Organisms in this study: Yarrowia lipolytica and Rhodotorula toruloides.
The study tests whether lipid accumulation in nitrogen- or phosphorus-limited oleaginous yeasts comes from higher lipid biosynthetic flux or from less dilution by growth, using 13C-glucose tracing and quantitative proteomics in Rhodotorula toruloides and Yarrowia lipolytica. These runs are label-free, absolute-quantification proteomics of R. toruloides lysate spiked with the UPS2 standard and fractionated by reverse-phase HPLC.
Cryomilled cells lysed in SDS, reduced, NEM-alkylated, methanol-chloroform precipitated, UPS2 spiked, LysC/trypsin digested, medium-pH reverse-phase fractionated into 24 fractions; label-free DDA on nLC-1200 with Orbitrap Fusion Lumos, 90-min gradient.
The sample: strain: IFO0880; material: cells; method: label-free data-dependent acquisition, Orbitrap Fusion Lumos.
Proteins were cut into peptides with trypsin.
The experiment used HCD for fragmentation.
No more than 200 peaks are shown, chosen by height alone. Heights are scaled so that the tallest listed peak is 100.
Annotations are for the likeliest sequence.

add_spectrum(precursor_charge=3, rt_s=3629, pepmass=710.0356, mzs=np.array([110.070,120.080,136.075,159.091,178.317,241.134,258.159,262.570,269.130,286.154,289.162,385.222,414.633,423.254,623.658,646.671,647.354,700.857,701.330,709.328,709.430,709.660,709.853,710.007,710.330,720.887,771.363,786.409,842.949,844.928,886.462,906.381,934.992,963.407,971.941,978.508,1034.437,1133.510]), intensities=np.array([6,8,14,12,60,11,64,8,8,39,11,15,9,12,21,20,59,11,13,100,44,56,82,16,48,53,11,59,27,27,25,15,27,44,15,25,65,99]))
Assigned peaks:
ion	m/z
y3	289.162
y14²⁺	647.354
y15²⁺	720.887
y16²⁺	786.409
y17²⁺	842.949
y18²⁺	886.462
y19²⁺	934.992
y20²⁺	978.508
immonium F	120.080
Sequence: ATSPSIMFPPARPASSLAGGGR
Match confidence: 90%
PTMs: none; Precursor mass error: -2.1 ppm; Intensity explained: 24%; Bonds covered: 8 of 21; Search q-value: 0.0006; From protein: Proteophosphoglycan ppg4 (FGENESH: predicted gene_6.331, A0A0K3CF14); Stretches of unproven order: A1-T2, P9-G19, G20-R22